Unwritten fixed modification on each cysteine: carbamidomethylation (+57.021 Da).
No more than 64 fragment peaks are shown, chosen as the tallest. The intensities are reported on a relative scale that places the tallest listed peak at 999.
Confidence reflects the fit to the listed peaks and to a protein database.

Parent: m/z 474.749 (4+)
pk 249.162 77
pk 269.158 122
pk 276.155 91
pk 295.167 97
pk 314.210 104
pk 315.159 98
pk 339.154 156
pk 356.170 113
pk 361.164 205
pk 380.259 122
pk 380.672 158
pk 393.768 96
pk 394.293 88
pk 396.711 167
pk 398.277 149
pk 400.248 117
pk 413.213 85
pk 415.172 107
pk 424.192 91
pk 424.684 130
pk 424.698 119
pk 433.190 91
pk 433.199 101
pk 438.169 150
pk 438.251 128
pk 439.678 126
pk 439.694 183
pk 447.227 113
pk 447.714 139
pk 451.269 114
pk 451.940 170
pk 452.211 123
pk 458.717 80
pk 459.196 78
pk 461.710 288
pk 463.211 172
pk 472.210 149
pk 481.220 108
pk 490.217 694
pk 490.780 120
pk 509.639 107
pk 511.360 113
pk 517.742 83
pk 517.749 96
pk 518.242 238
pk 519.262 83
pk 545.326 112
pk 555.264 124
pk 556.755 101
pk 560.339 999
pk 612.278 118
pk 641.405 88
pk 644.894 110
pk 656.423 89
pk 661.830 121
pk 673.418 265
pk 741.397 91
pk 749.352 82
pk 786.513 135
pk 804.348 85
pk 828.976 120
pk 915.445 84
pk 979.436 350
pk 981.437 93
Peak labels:
m/z 560.339: y_5+
m/z 490.217: b_10++
m/z 979.436: b_10+
m/z 461.710: b_9++
m/z 673.418: y_6+
m/z 380.672: b_7-H2O++
m/z 398.277: internal LGKV
m/z 786.513: y_7+
m/z 424.684: b_8-NH3++
m/z 612.278: b_12++
m/z 481.220: b_10-H2O++
m/z 433.199: b_8++
m/z 276.155: y_2+
m/z 424.192: b_8-H2O++
Peptide call: HRNPDTGSGGMLLGKVEK, probability 90%
Molecular formula: C79H134N26O26S
Calculated monoisotopic mass: 1894.9683 Da
Explained intensity: 39%
Backbone bonds with an ion: 7 of 17
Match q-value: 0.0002

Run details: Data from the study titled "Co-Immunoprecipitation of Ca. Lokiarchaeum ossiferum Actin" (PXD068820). The specimen is from Candidatus Lokiarchaeum ossiferum. Recorded for this sample: material: formaldehyde-crosslinked cell lysate; treatment: IgG beads (control); extract: immunoprecipitation, on-bead digest. enzyme=trypsin. The mass spectrometer was timsTOF HT.